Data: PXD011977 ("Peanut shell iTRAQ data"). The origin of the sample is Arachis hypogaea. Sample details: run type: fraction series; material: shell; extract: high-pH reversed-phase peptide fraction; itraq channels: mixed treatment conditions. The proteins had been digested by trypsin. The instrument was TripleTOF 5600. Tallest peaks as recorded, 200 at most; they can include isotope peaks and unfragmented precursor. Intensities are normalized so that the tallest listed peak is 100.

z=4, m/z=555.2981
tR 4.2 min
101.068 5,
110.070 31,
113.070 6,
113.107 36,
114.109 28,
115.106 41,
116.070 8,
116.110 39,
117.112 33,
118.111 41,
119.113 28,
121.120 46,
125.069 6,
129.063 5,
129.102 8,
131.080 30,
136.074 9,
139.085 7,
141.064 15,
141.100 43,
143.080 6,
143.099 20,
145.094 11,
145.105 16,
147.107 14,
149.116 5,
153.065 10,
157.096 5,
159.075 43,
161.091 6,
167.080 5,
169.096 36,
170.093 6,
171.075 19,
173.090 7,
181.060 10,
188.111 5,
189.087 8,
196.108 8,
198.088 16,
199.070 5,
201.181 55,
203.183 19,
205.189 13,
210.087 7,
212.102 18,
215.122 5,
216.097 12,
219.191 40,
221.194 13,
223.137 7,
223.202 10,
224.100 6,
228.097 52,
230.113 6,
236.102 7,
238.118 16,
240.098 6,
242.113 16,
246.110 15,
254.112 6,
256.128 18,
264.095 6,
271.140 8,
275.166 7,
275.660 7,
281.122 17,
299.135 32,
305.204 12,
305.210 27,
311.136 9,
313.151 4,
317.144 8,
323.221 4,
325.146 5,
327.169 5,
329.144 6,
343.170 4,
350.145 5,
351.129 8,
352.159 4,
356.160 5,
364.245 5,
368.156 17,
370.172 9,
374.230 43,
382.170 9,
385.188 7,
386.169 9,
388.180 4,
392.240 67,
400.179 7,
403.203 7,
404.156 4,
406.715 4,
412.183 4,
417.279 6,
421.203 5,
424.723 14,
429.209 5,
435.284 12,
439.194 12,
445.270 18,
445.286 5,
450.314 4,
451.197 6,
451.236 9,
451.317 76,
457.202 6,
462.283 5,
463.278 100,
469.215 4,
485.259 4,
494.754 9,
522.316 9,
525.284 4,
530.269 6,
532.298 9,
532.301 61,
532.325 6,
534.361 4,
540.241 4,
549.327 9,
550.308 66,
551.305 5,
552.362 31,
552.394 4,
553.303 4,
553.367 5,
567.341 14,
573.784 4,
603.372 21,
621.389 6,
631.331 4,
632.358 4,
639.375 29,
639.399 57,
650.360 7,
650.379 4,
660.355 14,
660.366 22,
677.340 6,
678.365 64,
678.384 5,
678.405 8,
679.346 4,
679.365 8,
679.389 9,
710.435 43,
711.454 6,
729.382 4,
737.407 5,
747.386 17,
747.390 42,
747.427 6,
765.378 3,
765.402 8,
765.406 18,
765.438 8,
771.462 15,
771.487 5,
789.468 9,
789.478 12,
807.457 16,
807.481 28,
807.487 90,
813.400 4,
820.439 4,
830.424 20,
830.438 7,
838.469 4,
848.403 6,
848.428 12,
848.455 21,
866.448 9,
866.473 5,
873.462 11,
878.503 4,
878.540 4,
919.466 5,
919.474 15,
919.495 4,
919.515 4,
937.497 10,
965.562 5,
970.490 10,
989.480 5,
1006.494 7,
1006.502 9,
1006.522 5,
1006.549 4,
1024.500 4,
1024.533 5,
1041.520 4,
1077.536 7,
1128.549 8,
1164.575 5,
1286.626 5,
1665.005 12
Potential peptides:
- (+304.21)-SASQSTASASASAPASTK(+304.21) (prob. 99%)
Molecular formula: C77[13C]14H156N26[15N]2O35 | Calculated monoisotopic mass: 2217.1698 Da | Mass error: -2.9 ppm | Cleavages seen: 14 of 17 | Source protein: Phospho-2-dehydro-3-deoxyheptonate aldolase (Ahy_A10g050833, A0A445BAL3) | Residues the ladder does not order: A9-A11, S12-A13
Interpreted peaks: 463.278 -> b2, 807.487 -> y5, 451.317 -> y1, 392.240 -> b1, 550.308 -> b3, 678.365 -> b4, 532.301 -> b3-H2O, 639.399 -> y3, 228.097 -> internal SAS-H2O, 121.120 -> reporter ion, 141.100 -> internal AP-CO, 159.075 -> internal AS, 710.435 -> y4, 747.390 -> b5-H2O, 115.106 -> reporter ion, 118.111 -> reporter ion, 116.110 -> reporter ion, 169.096 -> internal AP, 113.107 -> reporter ion, 117.112 -> reporter ion, 299.135 -> internal QST-H2O, 552.362 -> y2, 131.080 -> internal AS-CO, 119.113 -> reporter ion, 114.109 -> reporter ion, 305.210 -> intact tag, 660.366 -> b4-H2O, 848.455 -> b6-H2O, 171.075 -> internal ST-H2O, 765.406 -> b5, 212.102 -> internal ASA-H2O, 445.270 -> b2-H2O, 256.128 -> internal SAP, 238.118 -> internal SAP-H2O, 198.088 -> internal SQ-H2O, 141.064 -> internal AS-H2O, 919.474 -> b7-H2O, 246.110 -> internal SAS, 435.284 -> a2, 789.478 -> y5-H2O, 216.097 -> internal SQ, 937.497 -> b7, 1006.502 -> b8-H2O, 866.448 -> b6, 522.316 -> a3, 317.144 -> internal QST, 189.087 -> internal ST, 173.090 -> internal TA, 1077.536 -> b9-H2O, 230.113 -> internal ASA, 161.091 -> internal ST-CO, 621.389 -> y3-H2O, 1024.533 -> b8, 1164.575 -> b10-H2O, 965.562 -> y7, 364.245 -> a1, 737.407 -> a5, 553.367 -> y2 13C, 388.180 -> internal QSTA, 650.379 -> a4, 553.303 -> y9-H2O++, 534.361 -> y2-H2O